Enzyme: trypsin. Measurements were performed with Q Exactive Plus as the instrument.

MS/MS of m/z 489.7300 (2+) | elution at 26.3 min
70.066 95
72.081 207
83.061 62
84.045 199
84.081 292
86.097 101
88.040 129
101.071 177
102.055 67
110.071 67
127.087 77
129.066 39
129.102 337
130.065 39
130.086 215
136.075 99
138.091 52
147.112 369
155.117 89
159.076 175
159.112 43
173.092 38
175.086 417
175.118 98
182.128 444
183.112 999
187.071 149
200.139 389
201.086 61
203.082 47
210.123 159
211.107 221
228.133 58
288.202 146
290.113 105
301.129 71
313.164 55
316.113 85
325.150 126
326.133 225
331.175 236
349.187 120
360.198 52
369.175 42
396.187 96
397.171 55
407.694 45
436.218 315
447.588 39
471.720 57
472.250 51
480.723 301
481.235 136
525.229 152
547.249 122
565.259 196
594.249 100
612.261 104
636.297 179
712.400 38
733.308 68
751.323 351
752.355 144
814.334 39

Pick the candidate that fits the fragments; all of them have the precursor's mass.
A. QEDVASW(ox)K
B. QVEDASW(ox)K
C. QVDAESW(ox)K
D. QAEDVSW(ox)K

C.

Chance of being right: 0.90
Identified fragments: imm(V) at 72.081, imm(E-H2O) at 84.045, imm(K-NH3) at 84.081, imm(D) at 88.040, a1 at 101.071, imm(E) at 102.055, y1-H2O at 129.102, y1-NH3 at 130.086, y1 at 147.112, DA-CO internal at 159.076, AE-CO internal at 173.092, DA internal at 187.071, a2 at 200.139, AE internal at 201.086, b2-H2O at 210.123, b2-NH3 at 211.107, b2 at 228.133, SW(ox) internal at 290.113, DAE internal at 316.113, b3-H2O at 325.150, b3-NH3 at 326.133, y2-H2O at 331.175, y2 at 349.187, b4-H2O at 396.187, b4-NH3 at 397.171, y3 at 436.218, precursor-H2O++ at 480.723, b5-H2O at 525.229, y4-H2O at 547.249, y4 at 565.259, b6-H2O at 612.261, y5 at 636.297, y6-H2O at 733.308, y6 at 751.323, b7-H2O at 814.334